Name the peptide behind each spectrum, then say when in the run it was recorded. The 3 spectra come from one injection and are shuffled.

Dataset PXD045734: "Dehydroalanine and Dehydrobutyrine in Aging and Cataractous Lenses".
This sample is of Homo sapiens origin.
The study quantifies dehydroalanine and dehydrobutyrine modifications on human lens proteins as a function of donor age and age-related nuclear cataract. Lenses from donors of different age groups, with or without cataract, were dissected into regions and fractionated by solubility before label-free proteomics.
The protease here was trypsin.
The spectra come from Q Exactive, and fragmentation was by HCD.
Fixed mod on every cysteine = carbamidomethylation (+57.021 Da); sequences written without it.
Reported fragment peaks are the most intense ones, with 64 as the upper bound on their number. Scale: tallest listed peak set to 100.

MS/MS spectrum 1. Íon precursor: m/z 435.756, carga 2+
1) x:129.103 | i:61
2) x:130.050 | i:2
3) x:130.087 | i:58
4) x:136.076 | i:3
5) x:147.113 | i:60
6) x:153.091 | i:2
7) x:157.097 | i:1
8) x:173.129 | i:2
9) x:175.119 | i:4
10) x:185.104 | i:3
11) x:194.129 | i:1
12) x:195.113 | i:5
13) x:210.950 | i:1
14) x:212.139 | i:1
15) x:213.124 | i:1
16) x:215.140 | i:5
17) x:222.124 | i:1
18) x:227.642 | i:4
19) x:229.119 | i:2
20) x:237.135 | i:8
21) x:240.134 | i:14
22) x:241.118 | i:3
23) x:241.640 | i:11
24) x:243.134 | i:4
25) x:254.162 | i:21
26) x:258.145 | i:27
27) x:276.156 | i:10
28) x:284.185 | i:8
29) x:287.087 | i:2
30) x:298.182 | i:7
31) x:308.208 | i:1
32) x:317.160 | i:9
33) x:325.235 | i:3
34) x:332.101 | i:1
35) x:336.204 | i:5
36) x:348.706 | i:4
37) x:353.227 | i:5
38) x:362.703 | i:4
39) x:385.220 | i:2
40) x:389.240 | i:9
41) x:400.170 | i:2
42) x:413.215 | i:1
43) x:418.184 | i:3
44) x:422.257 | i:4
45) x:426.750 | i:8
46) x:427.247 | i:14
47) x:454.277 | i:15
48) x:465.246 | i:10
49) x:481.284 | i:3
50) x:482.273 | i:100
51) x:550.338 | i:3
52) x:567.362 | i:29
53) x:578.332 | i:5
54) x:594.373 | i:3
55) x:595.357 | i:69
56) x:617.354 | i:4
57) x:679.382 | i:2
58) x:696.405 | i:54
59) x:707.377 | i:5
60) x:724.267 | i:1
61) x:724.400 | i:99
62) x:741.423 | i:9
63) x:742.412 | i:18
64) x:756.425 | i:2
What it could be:
1. PRVELEK (confidence 0.95)
Annotated peaks:
1) x:129.103 | i:61 | ann:y1-H2O
2) x:130.050 | i:2 | ann:unassigned
3) x:130.087 | i:58 | ann:y1-NH3
4) x:136.076 | i:3 | ann:unassigned
5) x:147.113 | i:60 | ann:y1
6) x:153.091 | i:2 | ann:unassigned
7) x:157.097 | i:1 | ann:unassigned
8) x:173.129 | i:2 | ann:unassigned
9) x:175.119 | i:4 | ann:unassigned
10) x:185.104 | i:3 | ann:unassigned
11) x:194.129 | i:1 | ann:unassigned
12) x:195.113 | i:5 | ann:unassigned
13) x:210.950 | i:1 | ann:unassigned
14) x:212.139 | i:1 | ann:unassigned
15) x:213.124 | i:1 | ann:unassigned
16) x:215.140 | i:5 | ann:int. EL-CO
17) x:222.124 | i:1 | ann:unassigned
18) x:227.642 | i:4 | ann:unassigned
19) x:229.119 | i:2 | ann:int. VE
20) x:237.135 | i:8 | ann:b2-NH3
21) x:240.134 | i:14 | ann:unassigned
22) x:241.118 | i:3 | ann:unassigned
23) x:241.640 | i:11 | ann:b4++
24) x:243.134 | i:4 | ann:int. EL
25) x:254.162 | i:21 | ann:b2
26) x:258.145 | i:27 | ann:y2-H2O
27) x:276.156 | i:10 | ann:y2
28) x:284.185 | i:8 | ann:unassigned
29) x:287.087 | i:2 | ann:unassigned
30) x:298.182 | i:7 | ann:b5++
31) x:308.208 | i:1 | ann:unassigned
32) x:317.160 | i:9 | ann:unassigned
33) x:325.235 | i:3 | ann:a3
34) x:332.101 | i:1 | ann:unassigned
35) x:336.204 | i:5 | ann:b3-NH3
36) x:348.706 | i:4 | ann:unassigned
37) x:353.227 | i:5 | ann:b3
38) x:362.703 | i:4 | ann:b6++
39) x:385.220 | i:2 | ann:int. RVE
40) x:389.240 | i:9 | ann:y3
41) x:400.170 | i:2 | ann:unassigned
42) x:413.215 | i:1 | ann:unassigned
43) x:418.184 | i:3 | ann:unassigned
44) x:422.257 | i:4 | ann:unassigned
45) x:426.750 | i:8 | ann:precursor-H2O++
46) x:427.247 | i:14 | ann:precursor-NH3++
47) x:454.277 | i:15 | ann:a4
48) x:465.246 | i:10 | ann:b4-NH3
49) x:481.284 | i:3 | ann:unassigned
50) x:482.273 | i:100 | ann:b4
51) x:550.338 | i:3 | ann:unassigned
52) x:567.362 | i:29 | ann:a5
53) x:578.332 | i:5 | ann:b5-NH3
54) x:594.373 | i:3 | ann:unassigned
55) x:595.357 | i:69 | ann:b5
56) x:617.354 | i:4 | ann:y5
57) x:679.382 | i:2 | ann:unassigned
58) x:696.405 | i:54 | ann:a6
59) x:707.377 | i:5 | ann:b6-NH3
60) x:724.267 | i:1 | ann:unassigned
61) x:724.400 | i:99 | ann:b6
62) x:741.423 | i:9 | ann:unassigned
63) x:742.412 | i:18 | ann:unassigned
64) x:756.425 | i:2 | ann:y6-NH3
Eluted at 21.5 min

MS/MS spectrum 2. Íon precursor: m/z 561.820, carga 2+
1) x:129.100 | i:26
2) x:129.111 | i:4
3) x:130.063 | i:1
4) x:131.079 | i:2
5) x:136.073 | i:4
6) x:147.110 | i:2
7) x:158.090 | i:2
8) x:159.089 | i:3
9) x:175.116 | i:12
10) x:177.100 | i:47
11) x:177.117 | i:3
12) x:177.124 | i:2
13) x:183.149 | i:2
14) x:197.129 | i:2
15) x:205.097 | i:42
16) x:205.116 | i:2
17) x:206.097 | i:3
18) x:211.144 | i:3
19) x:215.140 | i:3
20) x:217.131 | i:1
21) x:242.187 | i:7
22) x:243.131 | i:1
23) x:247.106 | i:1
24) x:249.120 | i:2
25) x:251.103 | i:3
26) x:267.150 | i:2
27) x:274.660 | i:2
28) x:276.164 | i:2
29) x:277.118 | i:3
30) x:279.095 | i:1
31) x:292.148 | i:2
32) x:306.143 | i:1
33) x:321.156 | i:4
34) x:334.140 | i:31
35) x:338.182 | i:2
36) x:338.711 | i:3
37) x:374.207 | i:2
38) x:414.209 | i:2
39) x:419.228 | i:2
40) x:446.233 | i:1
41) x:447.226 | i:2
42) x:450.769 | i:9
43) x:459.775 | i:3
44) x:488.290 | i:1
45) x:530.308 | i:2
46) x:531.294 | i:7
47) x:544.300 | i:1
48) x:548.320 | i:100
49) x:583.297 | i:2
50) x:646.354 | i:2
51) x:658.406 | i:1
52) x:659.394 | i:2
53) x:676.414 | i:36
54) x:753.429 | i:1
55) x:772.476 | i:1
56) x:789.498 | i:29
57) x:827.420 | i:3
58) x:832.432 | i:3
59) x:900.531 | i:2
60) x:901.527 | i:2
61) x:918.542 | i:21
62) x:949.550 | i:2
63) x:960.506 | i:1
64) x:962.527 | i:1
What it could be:
1. GFELKPLYR (confidence 0.99)
Annotated peaks:
1) x:129.100 | i:26 | ann:unassigned
2) x:129.111 | i:4 | ann:unassigned
3) x:130.063 | i:1 | ann:unassigned
4) x:131.079 | i:2 | ann:unassigned
5) x:136.073 | i:4 | ann:Imm-Y
6) x:147.110 | i:2 | ann:unassigned
7) x:158.090 | i:2 | ann:y1-NH3
8) x:159.089 | i:3 | ann:unassigned
9) x:175.116 | i:12 | ann:y1
10) x:177.100 | i:47 | ann:a2
11) x:177.117 | i:3 | ann:unassigned
12) x:177.124 | i:2 | ann:unassigned
13) x:183.149 | i:2 | ann:int. PL-CO
14) x:197.129 | i:2 | ann:unassigned
15) x:205.097 | i:42 | ann:b2
16) x:205.116 | i:2 | ann:unassigned
17) x:206.097 | i:3 | ann:unassigned
18) x:211.144 | i:3 | ann:int. PL
19) x:215.140 | i:3 | ann:unassigned
20) x:217.131 | i:1 | ann:unassigned
21) x:242.187 | i:7 | ann:int. LK
22) x:243.131 | i:1 | ann:unassigned
23) x:247.106 | i:1 | ann:unassigned
24) x:249.120 | i:2 | ann:unassigned
25) x:251.103 | i:3 | ann:unassigned
26) x:267.150 | i:2 | ann:unassigned
27) x:274.660 | i:2 | ann:y4++
28) x:276.164 | i:2 | ann:unassigned
29) x:277.118 | i:3 | ann:int. FE
30) x:279.095 | i:1 | ann:unassigned
31) x:292.148 | i:2 | ann:unassigned
32) x:306.143 | i:1 | ann:a3
33) x:321.156 | i:4 | ann:y2-NH3
34) x:334.140 | i:31 | ann:b3
35) x:338.182 | i:2 | ann:y2
36) x:338.711 | i:3 | ann:y5++
37) x:374.207 | i:2 | ann:int. PLY
38) x:414.209 | i:2 | ann:unassigned
39) x:419.228 | i:2 | ann:a4
40) x:446.233 | i:1 | ann:unassigned
41) x:447.226 | i:2 | ann:b4
42) x:450.769 | i:9 | ann:y7-H2O++
43) x:459.775 | i:3 | ann:y7++
44) x:488.290 | i:1 | ann:unassigned
45) x:530.308 | i:2 | ann:y4-H2O
46) x:531.294 | i:7 | ann:y4-NH3
47) x:544.300 | i:1 | ann:unassigned
48) x:548.320 | i:100 | ann:y4
49) x:583.297 | i:2 | ann:unassigned
50) x:646.354 | i:2 | ann:unassigned
51) x:658.406 | i:1 | ann:unassigned
52) x:659.394 | i:2 | ann:y5-NH3
53) x:676.414 | i:36 | ann:y5
54) x:753.429 | i:1 | ann:unassigned
55) x:772.476 | i:1 | ann:y6-NH3
56) x:789.498 | i:29 | ann:y6
57) x:827.420 | i:3 | ann:unassigned
58) x:832.432 | i:3 | ann:unassigned
59) x:900.531 | i:2 | ann:y7-H2O
60) x:901.527 | i:2 | ann:y7-H2O M+1
61) x:918.542 | i:21 | ann:y7
62) x:949.550 | i:2 | ann:unassigned
63) x:960.506 | i:1 | ann:unassigned
64) x:962.527 | i:1 | ann:unassigned
Eluted at 36.2 min

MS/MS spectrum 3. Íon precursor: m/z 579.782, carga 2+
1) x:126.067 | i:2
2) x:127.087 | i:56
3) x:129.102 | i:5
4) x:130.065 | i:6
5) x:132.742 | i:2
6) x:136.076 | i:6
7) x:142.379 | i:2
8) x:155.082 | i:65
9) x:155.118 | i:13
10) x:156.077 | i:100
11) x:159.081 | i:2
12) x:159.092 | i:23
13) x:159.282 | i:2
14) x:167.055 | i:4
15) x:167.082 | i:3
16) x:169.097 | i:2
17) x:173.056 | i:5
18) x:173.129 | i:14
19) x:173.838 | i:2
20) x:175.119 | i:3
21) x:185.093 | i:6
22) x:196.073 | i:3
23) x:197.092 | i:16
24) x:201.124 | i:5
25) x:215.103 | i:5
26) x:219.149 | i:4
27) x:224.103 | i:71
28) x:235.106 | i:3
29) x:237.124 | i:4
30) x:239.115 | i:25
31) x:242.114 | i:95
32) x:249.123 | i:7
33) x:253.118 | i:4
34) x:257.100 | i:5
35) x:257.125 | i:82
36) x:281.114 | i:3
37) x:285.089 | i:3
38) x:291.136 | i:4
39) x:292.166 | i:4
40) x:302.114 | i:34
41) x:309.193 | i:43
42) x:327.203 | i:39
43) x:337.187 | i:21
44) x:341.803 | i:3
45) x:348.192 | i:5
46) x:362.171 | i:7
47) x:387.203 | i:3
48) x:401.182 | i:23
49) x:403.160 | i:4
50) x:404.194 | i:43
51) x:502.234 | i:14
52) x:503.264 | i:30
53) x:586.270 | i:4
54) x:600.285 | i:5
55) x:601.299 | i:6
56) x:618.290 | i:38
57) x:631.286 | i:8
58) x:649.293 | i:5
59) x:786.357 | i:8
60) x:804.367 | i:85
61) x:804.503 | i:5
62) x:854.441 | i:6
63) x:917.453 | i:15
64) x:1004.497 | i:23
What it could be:
1. GPSIWDVFTH (confidence 0.99)
Annotated peaks:
1) x:126.067 | i:2 | ann:unassigned
2) x:127.087 | i:56 | ann:a2
3) x:129.102 | i:5 | ann:unassigned
4) x:130.065 | i:6 | ann:unassigned
5) x:132.742 | i:2 | ann:unassigned
6) x:136.076 | i:6 | ann:unassigned
7) x:142.379 | i:2 | ann:unassigned
8) x:155.082 | i:65 | ann:b2
9) x:155.118 | i:13 | ann:unassigned
10) x:156.077 | i:100 | ann:y1
11) x:159.081 | i:2 | ann:unassigned
12) x:159.092 | i:23 | ann:Imm-W
13) x:159.282 | i:2 | ann:unassigned
14) x:167.055 | i:4 | ann:unassigned
15) x:167.082 | i:3 | ann:int. PS-H2O
16) x:169.097 | i:2 | ann:unassigned
17) x:173.056 | i:5 | ann:unassigned
18) x:173.129 | i:14 | ann:int. SI-CO
19) x:173.838 | i:2 | ann:unassigned
20) x:175.119 | i:3 | ann:unassigned
21) x:185.093 | i:6 | ann:int. PS
22) x:196.073 | i:3 | ann:unassigned
23) x:197.092 | i:16 | ann:unassigned
24) x:201.124 | i:5 | ann:int. SI
25) x:215.103 | i:5 | ann:int. DV
26) x:219.149 | i:4 | ann:unassigned
27) x:224.103 | i:71 | ann:b3-H2O
28) x:235.106 | i:3 | ann:unassigned
29) x:237.124 | i:4 | ann:unassigned
30) x:239.115 | i:25 | ann:y2-H2O
31) x:242.114 | i:95 | ann:b3
32) x:249.123 | i:7 | ann:int. FT
33) x:253.118 | i:4 | ann:unassigned
34) x:257.100 | i:5 | ann:unassigned
35) x:257.125 | i:82 | ann:y2
36) x:281.114 | i:3 | ann:unassigned
37) x:285.089 | i:3 | ann:unassigned
38) x:291.136 | i:4 | ann:unassigned
39) x:292.166 | i:4 | ann:unassigned
40) x:302.114 | i:34 | ann:int. WD
41) x:309.193 | i:43 | ann:unassigned
42) x:327.203 | i:39 | ann:unassigned
43) x:337.187 | i:21 | ann:b4-H2O
44) x:341.803 | i:3 | ann:unassigned
45) x:348.192 | i:5 | ann:int. VFT
46) x:362.171 | i:7 | ann:int. DVF
47) x:387.203 | i:3 | ann:int. SIW
48) x:401.182 | i:23 | ann:int. WDV
49) x:403.160 | i:4 | ann:unassigned
50) x:404.194 | i:43 | ann:y3
51) x:502.234 | i:14 | ann:int. SIWD
52) x:503.264 | i:30 | ann:y4
53) x:586.270 | i:4 | ann:unassigned
54) x:600.285 | i:5 | ann:y5-H2O
55) x:601.299 | i:6 | ann:unassigned
56) x:618.290 | i:38 | ann:y5
57) x:631.286 | i:8 | ann:unassigned
58) x:649.293 | i:5 | ann:unassigned
59) x:786.357 | i:8 | ann:y6-H2O
60) x:804.367 | i:85 | ann:y6
61) x:804.503 | i:5 | ann:unassigned
62) x:854.441 | i:6 | ann:unassigned
63) x:917.453 | i:15 | ann:y7
64) x:1004.497 | i:23 | ann:unassigned
Eluted at 48.6 min